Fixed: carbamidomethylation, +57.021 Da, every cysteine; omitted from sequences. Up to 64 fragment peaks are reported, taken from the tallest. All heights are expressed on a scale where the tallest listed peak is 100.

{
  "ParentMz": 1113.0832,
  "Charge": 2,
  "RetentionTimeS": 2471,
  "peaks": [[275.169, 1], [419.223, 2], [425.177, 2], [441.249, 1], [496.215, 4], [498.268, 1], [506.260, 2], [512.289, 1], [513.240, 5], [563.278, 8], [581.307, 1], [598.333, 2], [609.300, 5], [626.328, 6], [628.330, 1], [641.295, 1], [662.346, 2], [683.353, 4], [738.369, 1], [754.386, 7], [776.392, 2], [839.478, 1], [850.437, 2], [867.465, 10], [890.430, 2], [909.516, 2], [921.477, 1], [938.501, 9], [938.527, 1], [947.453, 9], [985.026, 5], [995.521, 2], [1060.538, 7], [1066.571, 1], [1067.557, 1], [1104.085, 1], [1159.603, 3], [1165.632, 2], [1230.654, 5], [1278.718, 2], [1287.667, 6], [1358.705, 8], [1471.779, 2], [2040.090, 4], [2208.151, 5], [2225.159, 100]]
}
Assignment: NAAGGAALGAIAGAVIGNNVGSGSAGK [99%]
Mass error: -1.9 ppm
Bond coverage: 19 of 26
From protein: Outer membrane protein (CCNA_03669, A0A0H3CC64)
Order not fixed by the main ion series: N1-A2, G4-A7, G23-S24, A25-K27
Fragment matches: 275.169 = y3+, 419.223 = y5+, 506.260 = y6+, 563.278 = y7+, 662.346 = y8+, 776.392 = y9+, 890.430 = y10+, 947.453 = y11+, 1060.538 = y12+, 1159.603 = y13+, 1230.654 = y14+, 1287.667 = y15+, 1358.705 = y16+, 1471.779 = y17+, 985.026 = y24++, 2040.090 = y25+, 513.240 = b7+, 626.328 = b8+, 683.353 = b9+, 754.386 = b10+, 867.465 = b11+, 938.501 = b12+, 995.521 = b13+, 1066.571 = b14+, 1165.632 = b15+, 1278.718 = b16+, 425.177 = b6-NH3+, 496.215 = b7-NH3+, 609.300 = b8-NH3+, 850.437 = b11-NH3+, 921.477 = b12-NH3+, 598.333 = a8+, 839.478 = a11+, 1104.085 = p-H2O++, 2225.159 = p+

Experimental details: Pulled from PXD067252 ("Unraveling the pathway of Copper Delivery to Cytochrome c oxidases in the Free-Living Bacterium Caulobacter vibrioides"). The specimen is from Caulobacter vibrioides NA1000. The digest was prepared with trypsin. Instrument of acquisition: timsTOF Pro.